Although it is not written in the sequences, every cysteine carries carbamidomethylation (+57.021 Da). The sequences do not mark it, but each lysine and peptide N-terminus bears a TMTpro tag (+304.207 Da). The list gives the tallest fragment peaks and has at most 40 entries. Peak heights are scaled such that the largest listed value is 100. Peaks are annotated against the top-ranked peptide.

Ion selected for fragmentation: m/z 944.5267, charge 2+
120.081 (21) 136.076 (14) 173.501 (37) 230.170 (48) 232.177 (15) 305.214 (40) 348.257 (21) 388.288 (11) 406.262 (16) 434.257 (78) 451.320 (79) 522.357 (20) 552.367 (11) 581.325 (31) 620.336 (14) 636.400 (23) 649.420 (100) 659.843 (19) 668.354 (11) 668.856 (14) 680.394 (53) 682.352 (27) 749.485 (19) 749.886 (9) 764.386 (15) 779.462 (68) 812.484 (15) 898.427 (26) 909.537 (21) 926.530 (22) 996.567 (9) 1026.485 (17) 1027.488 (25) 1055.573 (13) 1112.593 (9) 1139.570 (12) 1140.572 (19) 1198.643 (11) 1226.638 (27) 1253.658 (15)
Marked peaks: [(451.320, "y(1) +K"), (522.357, "y(2) +A"), (636.400, "y(3) +N"), (749.485, "y(4) +L"), (434.257, "b(1) +E"), (620.336, "b(2) +W"), (898.427, "b(4) +YD"), (1026.485, "b(5) +Q"), (1139.570, "b(6) +L"), (406.262, "a(1)"), (136.076, "imm. Y"), (305.214, "whole tag")]
ID: EWYDQLLNAK
Assignment confidence: 99%
Modified residues: only the fixed ones
Formula: C75[13C]14H136N16[15N]4O24
Calculated mass: 1887.0387 Da
Precursor error: +0.1 ppm
Matched intensity: 34%
Backbone bonds with an ion: 8 of 9
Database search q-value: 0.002

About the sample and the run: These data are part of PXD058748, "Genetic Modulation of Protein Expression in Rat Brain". Derived from Rattus norvegicus. The sample was digested using trypsin. Setup: Orbitrap Fusion, HCD.